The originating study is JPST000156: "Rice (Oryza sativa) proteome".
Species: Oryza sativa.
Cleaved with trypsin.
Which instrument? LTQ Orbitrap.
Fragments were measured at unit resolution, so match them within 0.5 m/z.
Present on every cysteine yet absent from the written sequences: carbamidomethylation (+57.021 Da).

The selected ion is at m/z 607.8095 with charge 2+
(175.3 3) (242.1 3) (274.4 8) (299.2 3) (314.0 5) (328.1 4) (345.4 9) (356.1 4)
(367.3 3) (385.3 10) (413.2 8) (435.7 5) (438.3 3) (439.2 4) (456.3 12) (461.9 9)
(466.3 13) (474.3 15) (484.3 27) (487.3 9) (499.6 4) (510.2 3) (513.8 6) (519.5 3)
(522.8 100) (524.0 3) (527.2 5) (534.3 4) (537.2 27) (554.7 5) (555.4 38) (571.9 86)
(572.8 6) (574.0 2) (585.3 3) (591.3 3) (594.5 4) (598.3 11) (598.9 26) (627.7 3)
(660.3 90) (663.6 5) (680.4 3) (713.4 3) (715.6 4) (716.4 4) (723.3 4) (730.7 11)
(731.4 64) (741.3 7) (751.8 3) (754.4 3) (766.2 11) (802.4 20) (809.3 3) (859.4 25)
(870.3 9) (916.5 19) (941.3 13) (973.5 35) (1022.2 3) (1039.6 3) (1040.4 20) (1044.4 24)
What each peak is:
175.3,y1 +R
274.4,y2 +V
345.4,y3 +A
474.3,y4 +E
660.3,y6 +GE
731.4,y7 +A
802.4,y8 +A
859.4,y9 +G
916.5,y10 +G
973.5,y11 +G
487.3,y11++
1044.4,y12 +A
522.8,y12++
242.1,b3 +AVA
299.2,b4 +G
356.1,b5 +G
413.2,b6 +G
484.3,b7 +A
555.4,b8 +A
741.3,b10 +GE
870.3,b11 +E
941.3,b12 +A
1040.4,b13 +V
585.3,y5-H2O
466.3,b7-H2O
537.2,b8-H2O
723.3,b10-H2O
385.3,a6
456.3,y4-H2O or a7
598.9,precursor-H2O++
Interpretation: AVAGGGAAGEEAVR
Confidence: 99%
Close rivals: none
PTMs: none
Share of listed intensity explained: 73%
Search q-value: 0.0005
Protein: Os02g0717500 protein (Os02g0717500, Q6ZGV7)
Protein's organism: Oryza sativa
Precursor neutral mass: 1213.604 Da
Stretches of unproven order: A1-V2, G9-E10